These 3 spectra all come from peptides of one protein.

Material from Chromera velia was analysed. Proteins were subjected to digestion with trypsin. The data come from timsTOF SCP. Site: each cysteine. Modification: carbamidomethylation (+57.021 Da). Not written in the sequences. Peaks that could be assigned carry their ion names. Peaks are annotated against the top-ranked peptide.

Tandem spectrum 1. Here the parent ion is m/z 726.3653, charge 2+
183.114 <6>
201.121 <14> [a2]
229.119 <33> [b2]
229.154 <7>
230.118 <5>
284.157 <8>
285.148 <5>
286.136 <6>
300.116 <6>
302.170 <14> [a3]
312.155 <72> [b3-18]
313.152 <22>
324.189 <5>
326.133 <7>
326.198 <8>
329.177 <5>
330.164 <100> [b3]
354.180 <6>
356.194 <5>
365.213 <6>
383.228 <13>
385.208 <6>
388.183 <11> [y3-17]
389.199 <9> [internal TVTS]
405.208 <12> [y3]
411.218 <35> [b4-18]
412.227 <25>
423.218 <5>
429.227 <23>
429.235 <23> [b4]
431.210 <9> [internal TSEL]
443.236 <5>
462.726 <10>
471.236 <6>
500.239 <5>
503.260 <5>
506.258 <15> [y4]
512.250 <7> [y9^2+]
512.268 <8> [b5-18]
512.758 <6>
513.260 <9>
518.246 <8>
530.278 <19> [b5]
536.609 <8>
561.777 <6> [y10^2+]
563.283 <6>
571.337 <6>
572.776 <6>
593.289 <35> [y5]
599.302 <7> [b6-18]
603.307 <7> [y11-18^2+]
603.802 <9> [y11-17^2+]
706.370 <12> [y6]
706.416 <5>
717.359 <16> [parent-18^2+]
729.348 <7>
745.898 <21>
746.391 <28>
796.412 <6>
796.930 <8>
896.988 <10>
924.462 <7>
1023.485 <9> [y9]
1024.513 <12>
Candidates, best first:
1. DITVTSELSTTQ(deam)R [95%]

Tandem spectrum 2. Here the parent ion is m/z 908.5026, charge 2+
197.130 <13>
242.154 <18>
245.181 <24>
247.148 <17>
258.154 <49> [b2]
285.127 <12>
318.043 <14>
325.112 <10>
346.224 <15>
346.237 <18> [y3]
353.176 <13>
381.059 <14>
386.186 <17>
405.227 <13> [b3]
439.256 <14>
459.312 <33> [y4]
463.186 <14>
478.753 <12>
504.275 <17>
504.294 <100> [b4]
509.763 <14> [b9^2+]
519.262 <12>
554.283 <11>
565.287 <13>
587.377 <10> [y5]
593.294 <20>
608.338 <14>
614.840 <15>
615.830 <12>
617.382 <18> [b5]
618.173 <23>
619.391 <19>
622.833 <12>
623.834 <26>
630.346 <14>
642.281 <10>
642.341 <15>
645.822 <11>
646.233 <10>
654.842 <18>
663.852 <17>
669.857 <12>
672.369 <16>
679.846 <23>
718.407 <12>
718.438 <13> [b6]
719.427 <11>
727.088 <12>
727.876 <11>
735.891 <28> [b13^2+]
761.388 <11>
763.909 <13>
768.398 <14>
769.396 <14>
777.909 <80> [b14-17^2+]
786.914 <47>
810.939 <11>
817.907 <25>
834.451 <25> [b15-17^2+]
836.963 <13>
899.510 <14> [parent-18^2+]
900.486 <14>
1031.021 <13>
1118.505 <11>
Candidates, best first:
1. TRFVLTNEGPNQLTIL [99%]

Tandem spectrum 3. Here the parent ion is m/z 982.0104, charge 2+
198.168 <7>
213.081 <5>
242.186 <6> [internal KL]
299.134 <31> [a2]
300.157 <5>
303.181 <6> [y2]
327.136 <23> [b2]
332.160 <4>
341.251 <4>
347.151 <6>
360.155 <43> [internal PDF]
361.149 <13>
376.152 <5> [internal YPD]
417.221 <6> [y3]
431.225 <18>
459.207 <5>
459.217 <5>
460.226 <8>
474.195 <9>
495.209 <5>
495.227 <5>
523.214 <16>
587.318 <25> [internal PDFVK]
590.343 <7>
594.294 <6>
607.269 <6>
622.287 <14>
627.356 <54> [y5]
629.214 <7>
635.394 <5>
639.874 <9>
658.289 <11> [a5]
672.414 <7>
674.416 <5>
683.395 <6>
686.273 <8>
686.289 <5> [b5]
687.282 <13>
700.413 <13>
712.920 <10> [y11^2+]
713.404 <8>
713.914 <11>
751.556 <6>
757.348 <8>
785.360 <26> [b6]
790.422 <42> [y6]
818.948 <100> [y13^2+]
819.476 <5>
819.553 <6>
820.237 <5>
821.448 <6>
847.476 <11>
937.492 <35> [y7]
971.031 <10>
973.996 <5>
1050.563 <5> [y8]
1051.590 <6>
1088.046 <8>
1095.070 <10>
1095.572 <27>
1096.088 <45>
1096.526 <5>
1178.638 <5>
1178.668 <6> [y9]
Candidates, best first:
1. YYPDFVKLFYPLNQR [99%]

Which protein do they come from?
photosystem I (psaB, D9IXI4).

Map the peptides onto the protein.
TRFVLTNEGPNQLTIL (271-286), DITVTSELSTTQR (322-334), YYPDFVKLFYPLNQR (883-897).

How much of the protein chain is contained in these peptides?
4% (44 of 1139 residues).